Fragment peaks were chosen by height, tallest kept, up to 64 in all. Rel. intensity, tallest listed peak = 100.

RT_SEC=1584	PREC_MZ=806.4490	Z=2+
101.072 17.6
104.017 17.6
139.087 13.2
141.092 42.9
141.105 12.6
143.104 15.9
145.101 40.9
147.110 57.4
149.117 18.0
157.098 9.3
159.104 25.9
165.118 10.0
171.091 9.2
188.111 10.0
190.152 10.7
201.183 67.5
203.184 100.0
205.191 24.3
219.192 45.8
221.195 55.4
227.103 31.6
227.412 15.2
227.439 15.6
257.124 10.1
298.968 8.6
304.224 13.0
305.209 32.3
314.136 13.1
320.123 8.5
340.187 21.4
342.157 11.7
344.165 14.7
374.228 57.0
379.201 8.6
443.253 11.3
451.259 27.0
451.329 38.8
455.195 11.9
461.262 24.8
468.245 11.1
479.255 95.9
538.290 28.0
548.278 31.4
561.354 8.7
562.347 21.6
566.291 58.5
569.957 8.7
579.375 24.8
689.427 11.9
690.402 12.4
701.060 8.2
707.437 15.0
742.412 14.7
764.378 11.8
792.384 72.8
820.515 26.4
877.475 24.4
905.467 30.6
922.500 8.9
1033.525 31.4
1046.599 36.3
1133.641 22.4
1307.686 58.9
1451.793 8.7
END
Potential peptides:
#1 [+304.2054]-C[+71.0371]SPELQQK[+304.2054] [highly likely, 90%]
Modifications: an iTRAQ 8-plex tag on the N-terminus, propionamide on C1 and an iTRAQ 8-plex tag on K8 | Chemical formula: C55[13C]14H118N18[15N]2O21S | Theoretical neutral mass: 1610.8912 Da | Error: -4.8 ppm | Explained intensity: 37% | Order not shown by the fragments: P3-E4, Q7-K8
Ion assignments: y2+ = 579.375, y3+ = 707.437, y4+ = 820.515, y7+ = 1133.641, b1+ = 479.255, b2+ = 566.291, b4+ = 792.384, b5+ = 905.467, b6+ = 1033.525, y2-NH3+ = 562.347, y3-NH3+ = 690.402, b2-H2O+ = 548.278, a1+ = 451.259, a2+ = 538.290, a5+ = 877.475, internal SPE = 314.136, internal PEL = 340.187, internal PELQ = 468.245, imm Q = 101.072, intact tag = 305.209

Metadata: In terms of species, the sample is from Capra hircus. Experimental condition: strain: Anhui white goat; material: ovary; itraq mix: prepubertal and pubertal ovaries. Proteolytic enzyme: trypsin. Tandem mass spectra were obtained on Q Exactive HF.